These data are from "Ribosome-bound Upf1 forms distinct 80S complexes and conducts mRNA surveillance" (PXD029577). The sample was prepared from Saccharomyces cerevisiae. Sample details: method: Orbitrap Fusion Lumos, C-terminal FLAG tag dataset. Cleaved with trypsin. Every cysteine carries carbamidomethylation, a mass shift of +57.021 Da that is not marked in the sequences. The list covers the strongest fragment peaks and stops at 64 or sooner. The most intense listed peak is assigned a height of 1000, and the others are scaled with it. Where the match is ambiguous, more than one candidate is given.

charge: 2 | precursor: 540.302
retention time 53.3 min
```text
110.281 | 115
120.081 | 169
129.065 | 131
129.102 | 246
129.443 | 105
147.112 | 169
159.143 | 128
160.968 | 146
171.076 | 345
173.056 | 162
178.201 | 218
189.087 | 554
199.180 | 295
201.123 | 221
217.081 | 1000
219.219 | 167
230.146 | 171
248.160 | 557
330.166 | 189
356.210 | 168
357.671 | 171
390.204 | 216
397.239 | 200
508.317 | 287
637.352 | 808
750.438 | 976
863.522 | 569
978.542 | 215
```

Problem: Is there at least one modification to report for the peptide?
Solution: The answer is no.

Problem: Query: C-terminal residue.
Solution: Lysine (K)

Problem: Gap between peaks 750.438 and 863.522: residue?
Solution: It works out to 113.084, which fits leucine or isoleucine (L/I) (residue mass 113.084).

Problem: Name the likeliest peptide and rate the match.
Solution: TDLLEFLTK
Posterior probability: 99%
Not ruled out: none

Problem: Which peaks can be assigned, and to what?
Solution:
217.081: b2
750.438: y6
637.352: y5
863.522: y7
248.160: y2
189.087: a2
508.317: y4
129.102: y1-H2O
390.204: internal LEF
978.542: y8
330.166: b3
230.146: y2-H2O
120.081: imm. F
147.112: y1

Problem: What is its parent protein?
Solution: Factor arrest protein 11 (FAR11, P53917), residues 387 to 395.

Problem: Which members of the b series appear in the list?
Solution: b2 and b3.

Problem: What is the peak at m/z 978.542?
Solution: The ion at m/z 978.542 is y8, corresponding to the last 8 residues (DLLEFLTK), charge 1+.

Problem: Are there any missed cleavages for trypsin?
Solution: Count: 0.